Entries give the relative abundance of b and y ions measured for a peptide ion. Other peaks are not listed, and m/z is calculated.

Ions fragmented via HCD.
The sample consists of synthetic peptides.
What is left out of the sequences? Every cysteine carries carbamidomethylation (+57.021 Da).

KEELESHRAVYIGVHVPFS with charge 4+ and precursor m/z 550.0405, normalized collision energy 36
1179.612 1 "b10"
924.492 7 "b16 2+"
874.958 17 "b15 2+"
806.428 100 "b14 2+"
756.894 61 "b13 2+"
742.388 6 "y7"
728.383 8 "b12 2+"
698.037 2 "b18 3+"
671.841 31 "b11 2+"
649.015 7 "b17 3+"
629.314 5 "b5"
616.664 22 "b16 3+"
590.309 28 "b10 2+"
586.298 1 "y5"
583.641 100 "b15 3+"
540.775 10 "b9 2+"
505.257 6 "b8 2+"
504.932 6 "b13 3+"
500.271 9 "b4"
448.230 4 "b11 3+"
393.875 5 "b10 3+"
387.187 3 "b3"
360.853 2 "b9 3+"
350.171 12 "y3"
258.145 4 "b2"
253.118 10 "y2"
106.050 96 "y1"

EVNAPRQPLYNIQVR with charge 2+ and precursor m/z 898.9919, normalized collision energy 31
1622.865 11 "b14"
1523.797 12 "b13"
1395.738 18 "b12"
1282.654 31 "b11"
1168.611 19 "b10"
1130.632 28 "y9"
1005.548 17 "b9"
1002.573 100 "y8"
834.471 79 "y14 2+"
795.411 25 "b7"
792.436 13 "y6"
784.936 7 "y13 2+"
727.915 26 "y12 2+"
698.373 13 "b12 2+"
692.396 40 "y11 2+"
667.352 20 "b6"
641.831 15 "b11 2+"
629.373 14 "y5"
584.809 5 "b10 2+"
515.330 11 "y4"
414.198 13 "b4"
402.246 7 "y3"
343.161 37 "b3"
274.187 9 "y2"
229.118 14 "b2"
175.119 75 "y1"

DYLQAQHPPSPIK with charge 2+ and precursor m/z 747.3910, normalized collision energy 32
1347.669 3 "b12"
1215.684 6 "y11"
1137.532 6 "b10"
1102.600 15 "y10"
974.542 31 "y9"
953.448 2 "b8"
903.505 8 "y8"
856.395 14 "b7"
775.446 17 "y7"
719.336 4 "b6"
689.878 4 "y12 2+"
638.387 100 "y6"
608.346 14 "y11 2+"
591.277 10 "b5"
551.804 5 "y10 2+"
541.334 10 "y5"
520.240 7 "b4"
487.775 2 "y9 2+"
444.282 5 "y4"
392.182 18 "b3"
357.250 16 "y3"
279.098 55 "b2"
260.197 2 "y2"
147.113 13 "y1"

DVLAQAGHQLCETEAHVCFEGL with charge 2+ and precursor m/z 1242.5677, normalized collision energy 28
1623.743 3 "b15"
1451.593 5 "y12"
1423.663 4 "b13"
1322.616 7 "b12"
1193.573 7 "b11"
1185.054 15 "y21 2+"
1177.020 35 "b21 2+"
1162.520 11 "y10"
1148.510 100 "b20 2+"
1135.520 20 "y20 2+"
1083.988 41 "b19 2+"
1078.978 27 "y19 2+"
1061.472 9 "y9"
1043.459 12 "y18 2+"
1033.542 24 "b10"
1010.454 61 "b18 2+"
979.430 10 "y17 2+"
943.912 10 "y16 2+"
932.429 25 "y8"
930.439 75 "b17 2+"
920.458 25 "b9"
915.401 10 "y15 2+"
880.905 80 "b16 2+"
861.392 37 "y7"
846.871 3 "y14 2+"
792.400 24 "b8"
776.857 3 "b14 2+"
724.333 13 "y6"
655.341 7 "b7"
625.265 30 "y5"
598.320 11 "b6"
527.282 11 "b5"
465.234 6 "y4"
399.224 20 "b4"
328.187 22 "b3"
318.166 4 "y3"
215.103 11 "b2"

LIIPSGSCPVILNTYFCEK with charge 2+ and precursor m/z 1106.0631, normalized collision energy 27
1871.867 11 "y16"
1774.814 2 "y15"
1687.782 2 "y14"
1630.760 2 "y13"
1543.728 3 "y12"
1383.698 17 "y11"
1187.577 7 "y9"
1137.634 2 "b11"
1074.492 13 "y8"
1024.550 2 "b10"
992.979 20 "y17 2+"
961.408 9 "y7"
936.437 100 "y16 2+"
847.365 4 "y6"
828.428 4 "b8"
772.368 2 "y12 2+"
746.318 4 "y5"
668.398 1 "b7"
583.254 5 "y4"
436.186 5 "y3"
340.259 6 "b3"
276.155 1 "y2"
227.175 38 "b2"
147.113 1 "y1"